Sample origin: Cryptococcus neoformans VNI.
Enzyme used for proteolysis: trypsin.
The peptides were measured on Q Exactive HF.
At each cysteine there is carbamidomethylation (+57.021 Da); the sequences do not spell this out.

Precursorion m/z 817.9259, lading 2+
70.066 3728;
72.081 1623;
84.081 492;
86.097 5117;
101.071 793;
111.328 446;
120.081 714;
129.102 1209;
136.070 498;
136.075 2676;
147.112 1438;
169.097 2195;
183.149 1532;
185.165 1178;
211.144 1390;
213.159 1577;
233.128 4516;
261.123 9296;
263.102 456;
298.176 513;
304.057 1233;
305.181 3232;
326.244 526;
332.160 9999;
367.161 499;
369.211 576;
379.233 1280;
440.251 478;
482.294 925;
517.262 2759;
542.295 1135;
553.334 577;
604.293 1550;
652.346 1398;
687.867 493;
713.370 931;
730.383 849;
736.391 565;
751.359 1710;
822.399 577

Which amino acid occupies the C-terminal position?
It is lysine (K).

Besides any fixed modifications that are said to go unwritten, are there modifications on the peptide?
No modifications to list.

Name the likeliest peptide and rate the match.
- YPAPISALAFSPDGTK [0.99]

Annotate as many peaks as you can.
70.066 Imm-P
84.081 Imm-K-NH3
86.097 Imm-L/I
120.081 Imm-F
129.102 y_1-H2O
136.075 Imm-Y
147.112 y_1
169.097 int(PA)
183.149 int(PI-CO)
211.144 int(PI)
233.128 a_2
261.123 b_2
298.176 int(PIS)
305.181 y_3
332.160 b_3
369.211 int(APIS)
379.233 int(PAPI)
482.294 int(PISAL)
517.262 y_5
542.295 b_5
553.334 int(PISALA)
604.293 y_6
652.346 y_13++
687.867 y_14++
736.391 y_15++
751.359 y_7
822.399 y_8

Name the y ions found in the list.
y1, y3, y5, y6, y7, y8, y13, y14 and y15.

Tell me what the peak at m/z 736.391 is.
m/z 736.391 is labelled y_15++, which refers to the last 15 residues (PAPISALAFSPDGTK), charge 2+.

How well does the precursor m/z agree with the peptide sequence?
Taking 817.9249 as the calculated m/z, the error equals +1.3 ppm.